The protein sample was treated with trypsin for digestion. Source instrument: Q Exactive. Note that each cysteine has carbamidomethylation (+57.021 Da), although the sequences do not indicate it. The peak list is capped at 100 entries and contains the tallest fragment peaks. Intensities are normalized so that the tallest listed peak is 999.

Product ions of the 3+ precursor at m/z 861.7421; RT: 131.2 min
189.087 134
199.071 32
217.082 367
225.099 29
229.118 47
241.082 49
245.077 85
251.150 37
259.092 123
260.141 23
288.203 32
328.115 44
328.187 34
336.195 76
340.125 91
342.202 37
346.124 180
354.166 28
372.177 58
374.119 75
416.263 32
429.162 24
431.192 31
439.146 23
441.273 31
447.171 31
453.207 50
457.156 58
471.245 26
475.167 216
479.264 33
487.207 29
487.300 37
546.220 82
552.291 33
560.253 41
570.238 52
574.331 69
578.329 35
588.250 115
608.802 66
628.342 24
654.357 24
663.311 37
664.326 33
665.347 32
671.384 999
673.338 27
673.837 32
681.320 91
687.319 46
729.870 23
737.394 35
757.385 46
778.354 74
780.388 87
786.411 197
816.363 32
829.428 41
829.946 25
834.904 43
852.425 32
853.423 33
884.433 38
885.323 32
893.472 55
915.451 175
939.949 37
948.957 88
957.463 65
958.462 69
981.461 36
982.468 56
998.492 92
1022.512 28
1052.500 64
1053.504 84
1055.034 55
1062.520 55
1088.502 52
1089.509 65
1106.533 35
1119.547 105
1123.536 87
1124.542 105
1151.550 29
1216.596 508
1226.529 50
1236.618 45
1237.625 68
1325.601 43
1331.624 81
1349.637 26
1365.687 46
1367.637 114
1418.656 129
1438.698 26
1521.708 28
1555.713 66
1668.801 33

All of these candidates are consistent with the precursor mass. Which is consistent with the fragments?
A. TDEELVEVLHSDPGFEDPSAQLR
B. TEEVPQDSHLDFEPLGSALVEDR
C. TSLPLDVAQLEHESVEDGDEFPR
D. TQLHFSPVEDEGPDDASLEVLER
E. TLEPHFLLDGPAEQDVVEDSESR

Answer: A
Ion types: b and y; matched: 28 for A, 0 for B, 2 for C, 1 for D and 1 for E.

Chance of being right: 99%
Peaks accounted for:
189.087  a2
199.071  b2-H2O
217.082  b2
225.099  internal HS
229.118  internal VE
241.082  internal EE-H2O
245.077  internal DE
251.150  internal LH
259.092  internal EE
288.203  y2
328.115  b3-H2O
328.187  internal VEV
336.195  y6^2
340.125  internal HSD
342.202  internal ELV
346.124  b3
354.166  internal EEL-H2O
372.177  internal EEL
374.119  internal DEE
416.263  y3
429.162  internal EDPS
431.192  internal PGFE
441.273  internal LVEV
447.171  a4
453.207  internal LHSD
457.156  b4-H2O
471.245  internal EELV
475.167  b4
479.264  internal EVLH
487.207  internal DEEL
487.300  y4
546.220  internal PGFED
560.253  a5
570.238  b5-H2O
574.331  y5
588.250  b5
608.802  y11^2
654.357  y6-NH3
671.384  y6
687.319  b6
778.354  y14^2
786.411  y7
816.363  b7
884.433  y16^2
915.451  y8
939.949  y17-H2O^2
948.957  y17^2
998.492  y18^2
1055.034  y19^2
1062.520  y9
1119.547  y10
1216.596  y11
1331.624  y12
1367.637  b12
1418.656  y13
1521.708  b14
1555.713  y14
Apparently also in the isolation window: SRAEAIEAEMKQLAAEDTFVSQR/3 at m/z 860.76, with b6 628.342, y6 737.394, b7 757.385, y7 852.425, b9 957.463, y8 981.461, y9 1052.500, b10 1088.502, y10 1123.536, y11 1236.618